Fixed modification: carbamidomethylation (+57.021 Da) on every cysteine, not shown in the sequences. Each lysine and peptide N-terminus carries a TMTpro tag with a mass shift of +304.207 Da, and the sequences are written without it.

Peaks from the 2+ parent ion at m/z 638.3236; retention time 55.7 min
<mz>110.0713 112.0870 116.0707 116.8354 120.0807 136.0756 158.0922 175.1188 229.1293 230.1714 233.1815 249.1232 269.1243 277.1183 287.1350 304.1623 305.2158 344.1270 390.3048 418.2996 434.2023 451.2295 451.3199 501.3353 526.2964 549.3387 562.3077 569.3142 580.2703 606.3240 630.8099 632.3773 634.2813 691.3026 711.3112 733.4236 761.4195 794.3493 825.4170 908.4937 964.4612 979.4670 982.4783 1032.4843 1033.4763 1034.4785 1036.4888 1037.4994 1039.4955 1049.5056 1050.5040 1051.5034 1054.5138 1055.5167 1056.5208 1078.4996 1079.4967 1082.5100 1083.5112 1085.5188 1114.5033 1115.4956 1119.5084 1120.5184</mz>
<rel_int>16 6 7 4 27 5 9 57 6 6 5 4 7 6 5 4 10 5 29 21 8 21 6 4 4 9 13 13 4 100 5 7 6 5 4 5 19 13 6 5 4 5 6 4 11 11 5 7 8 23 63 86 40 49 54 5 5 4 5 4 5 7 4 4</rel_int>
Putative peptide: IMM[Oxidation]EFER, 0.60; alternatively IM[Oxidation]MEFER, 0.35
Localization is not certain.
Organism: Homo sapiens
Precursor neutral mass: 1274.633 Da
Marked peaks (first sequence): 112.0870 immonium R-NH3; 120.0807 immonium F; 158.0922 y1-NH3; 175.1188 y1; 287.1350 y2-NH3; 304.1623 y2; 305.2158 tag ion; 390.3048 a1; 418.2996 b1; 434.2023 y3-NH3; 451.2295 y3; 549.3387 b2; 580.2703 y4; 606.3240 precursor-CH4SO++; 632.3773 b3-CH4SO; 761.4195 b4-CH4SO; 794.3493 y6-CH4SO; 825.4170 b4; 1083.5112 b6-H2O

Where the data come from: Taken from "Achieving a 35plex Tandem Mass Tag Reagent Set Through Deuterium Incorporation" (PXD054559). Species of origin: Homo sapiens. Recorded for this sample: material: cells. Protein digestion was performed with trypsin. The spectra were recorded with HCD fragmentation.